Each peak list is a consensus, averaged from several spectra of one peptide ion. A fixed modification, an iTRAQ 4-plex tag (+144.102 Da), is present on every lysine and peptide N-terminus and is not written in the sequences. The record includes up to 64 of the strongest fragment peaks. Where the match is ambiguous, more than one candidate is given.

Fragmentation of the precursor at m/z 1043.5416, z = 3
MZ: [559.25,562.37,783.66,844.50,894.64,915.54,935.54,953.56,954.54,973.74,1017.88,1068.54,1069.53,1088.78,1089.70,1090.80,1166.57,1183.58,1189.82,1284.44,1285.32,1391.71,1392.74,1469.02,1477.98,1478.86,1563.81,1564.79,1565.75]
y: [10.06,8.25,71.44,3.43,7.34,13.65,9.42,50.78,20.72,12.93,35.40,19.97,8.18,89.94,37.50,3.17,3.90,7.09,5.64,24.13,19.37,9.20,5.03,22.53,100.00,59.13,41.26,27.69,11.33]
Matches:
#1 LEGDRESTLGFVDLLRDDYVEKDR, 90%
PTMs: only the fixed ones
Molecular formula: C130[13C]6H218N36[15N]2O46
Calculated mass: 3127.6029 Da
Explained intensity: 72%
Source protein: Ribulose bisphosphate carboxylase large chain (rbcL, O03042)
Protein positions: 335-358
Organism: Arabidopsis thaliana
Order not fixed by the main ion series: L1-D4, R5-E6, S7-D13, L14-R16, Y19-E21, K22-D23
Peak identities:
b4	559.25
y3	562.37
y11^2	783.66
b6	844.50
y6-H2O	935.54
y6	953.56
y6+i	954.54
b16^2	973.74
y7	1068.54
y7+i	1069.53
b18^2	1088.78
y8-NH3	1166.57
y8	1183.58
b21^2	1284.44
b23-H2O^2	1469.02
b23^2	1477.98
b13	1563.81
b13+i	1564.79

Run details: Sample origin: Arabidopsis thaliana. MS2 fragmentation method: CID. Fragment masses are of low resolution, good to about 0.5 m/z.